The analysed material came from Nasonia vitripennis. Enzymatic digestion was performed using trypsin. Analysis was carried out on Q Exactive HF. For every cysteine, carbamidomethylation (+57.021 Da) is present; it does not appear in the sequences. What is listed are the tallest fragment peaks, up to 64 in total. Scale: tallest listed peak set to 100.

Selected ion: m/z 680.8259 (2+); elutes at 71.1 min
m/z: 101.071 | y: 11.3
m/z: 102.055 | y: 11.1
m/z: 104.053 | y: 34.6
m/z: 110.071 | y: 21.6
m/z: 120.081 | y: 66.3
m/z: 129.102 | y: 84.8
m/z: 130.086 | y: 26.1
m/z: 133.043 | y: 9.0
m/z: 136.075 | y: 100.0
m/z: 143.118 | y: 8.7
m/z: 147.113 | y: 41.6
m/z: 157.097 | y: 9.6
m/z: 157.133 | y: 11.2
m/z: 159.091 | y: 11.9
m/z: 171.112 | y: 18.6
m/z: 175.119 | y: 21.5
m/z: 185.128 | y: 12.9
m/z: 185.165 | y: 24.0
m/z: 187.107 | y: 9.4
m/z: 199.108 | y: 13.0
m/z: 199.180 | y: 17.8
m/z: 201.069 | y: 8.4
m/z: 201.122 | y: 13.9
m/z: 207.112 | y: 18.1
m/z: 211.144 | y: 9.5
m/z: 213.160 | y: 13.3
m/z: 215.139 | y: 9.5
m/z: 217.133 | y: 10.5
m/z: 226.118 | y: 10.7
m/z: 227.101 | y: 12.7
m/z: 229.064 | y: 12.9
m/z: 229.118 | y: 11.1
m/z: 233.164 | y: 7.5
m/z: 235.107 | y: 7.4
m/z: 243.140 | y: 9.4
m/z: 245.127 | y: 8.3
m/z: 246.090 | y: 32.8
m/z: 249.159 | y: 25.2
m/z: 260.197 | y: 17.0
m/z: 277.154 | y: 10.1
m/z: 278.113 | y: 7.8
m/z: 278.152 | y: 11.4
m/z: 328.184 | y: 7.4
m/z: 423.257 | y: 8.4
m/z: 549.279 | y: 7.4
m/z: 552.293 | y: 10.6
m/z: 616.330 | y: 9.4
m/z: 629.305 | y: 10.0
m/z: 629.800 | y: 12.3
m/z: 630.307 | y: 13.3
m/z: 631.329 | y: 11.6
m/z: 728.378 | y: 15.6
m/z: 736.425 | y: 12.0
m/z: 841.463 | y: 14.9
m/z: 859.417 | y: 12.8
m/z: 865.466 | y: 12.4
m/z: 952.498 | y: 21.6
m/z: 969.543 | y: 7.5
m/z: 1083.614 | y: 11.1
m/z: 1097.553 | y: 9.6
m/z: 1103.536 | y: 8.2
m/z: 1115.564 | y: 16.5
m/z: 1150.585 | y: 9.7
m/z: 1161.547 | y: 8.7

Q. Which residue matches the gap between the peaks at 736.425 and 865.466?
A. Measured gap 129.041 versus residue mass 129.043: a match to glutamate (E).

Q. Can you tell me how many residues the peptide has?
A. It contains 11 residues.

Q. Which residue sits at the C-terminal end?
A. That is lysine (K).

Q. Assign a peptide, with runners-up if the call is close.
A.
1. MNYSEAIEYLK | 0.99

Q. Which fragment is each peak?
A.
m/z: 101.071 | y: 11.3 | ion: ?
m/z: 102.055 | y: 11.1 | ion: immonium E
m/z: 104.053 | y: 34.6 | ion: immonium M
m/z: 110.071 | y: 21.6 | ion: ?
m/z: 120.081 | y: 66.3 | ion: ?
m/z: 129.102 | y: 84.8 | ion: y1-H2O
m/z: 130.086 | y: 26.1 | ion: y1-NH3
m/z: 133.043 | y: 9.0 | ion: ?
m/z: 136.075 | y: 100.0 | ion: immonium Y
m/z: 143.118 | y: 8.7 | ion: ?
m/z: 147.113 | y: 41.6 | ion: y1
m/z: 157.097 | y: 9.6 | ion: ?
m/z: 157.133 | y: 11.2 | ion: ?
m/z: 159.091 | y: 11.9 | ion: ?
m/z: 171.112 | y: 18.6 | ion: ?
m/z: 175.119 | y: 21.5 | ion: ?
m/z: 185.128 | y: 12.9 | ion: ?
m/z: 185.165 | y: 24.0 | ion: ?
m/z: 187.107 | y: 9.4 | ion: ?
m/z: 199.108 | y: 13.0 | ion: ?
m/z: 199.180 | y: 17.8 | ion: ?
m/z: 201.069 | y: 8.4 | ion: ?
m/z: 201.122 | y: 13.9 | ion: ?
m/z: 207.112 | y: 18.1 | ion: ?
m/z: 211.144 | y: 9.5 | ion: ?
m/z: 213.160 | y: 13.3 | ion: ?
m/z: 215.139 | y: 9.5 | ion: ?
m/z: 217.133 | y: 10.5 | ion: ?
m/z: 226.118 | y: 10.7 | ion: ?
m/z: 227.101 | y: 12.7 | ion: ?
m/z: 229.064 | y: 12.9 | ion: b2-NH3
m/z: 229.118 | y: 11.1 | ion: ?
m/z: 233.164 | y: 7.5 | ion: ?
m/z: 235.107 | y: 7.4 | ion: ?
m/z: 243.140 | y: 9.4 | ion: ?
m/z: 245.127 | y: 8.3 | ion: ?
m/z: 246.090 | y: 32.8 | ion: b2
m/z: 249.159 | y: 25.2 | ion: ?
m/z: 260.197 | y: 17.0 | ion: y2
m/z: 277.154 | y: 10.1 | ion: ?
m/z: 278.113 | y: 7.8 | ion: ?
m/z: 278.152 | y: 11.4 | ion: ?
m/z: 328.184 | y: 7.4 | ion: ?
m/z: 423.257 | y: 8.4 | ion: y3
m/z: 549.279 | y: 7.4 | ion: y9-H2O++
m/z: 552.293 | y: 10.6 | ion: ?
m/z: 616.330 | y: 9.4 | ion: ?
m/z: 629.305 | y: 10.0 | ion: ?
m/z: 629.800 | y: 12.3 | ion: ?
m/z: 630.307 | y: 13.3 | ion: ?
m/z: 631.329 | y: 11.6 | ion: ?
m/z: 728.378 | y: 15.6 | ion: ?
m/z: 736.425 | y: 12.0 | ion: y6
m/z: 841.463 | y: 14.9 | ion: ?
m/z: 859.417 | y: 12.8 | ion: ?
m/z: 865.466 | y: 12.4 | ion: y7
m/z: 952.498 | y: 21.6 | ion: y8
m/z: 969.543 | y: 7.5 | ion: ?
m/z: 1083.614 | y: 11.1 | ion: ?
m/z: 1097.553 | y: 9.6 | ion: y9-H2O
m/z: 1103.536 | y: 8.2 | ion: ?
m/z: 1115.564 | y: 16.5 | ion: y9
m/z: 1150.585 | y: 9.7 | ion: ?
m/z: 1161.547 | y: 8.7 | ion: ?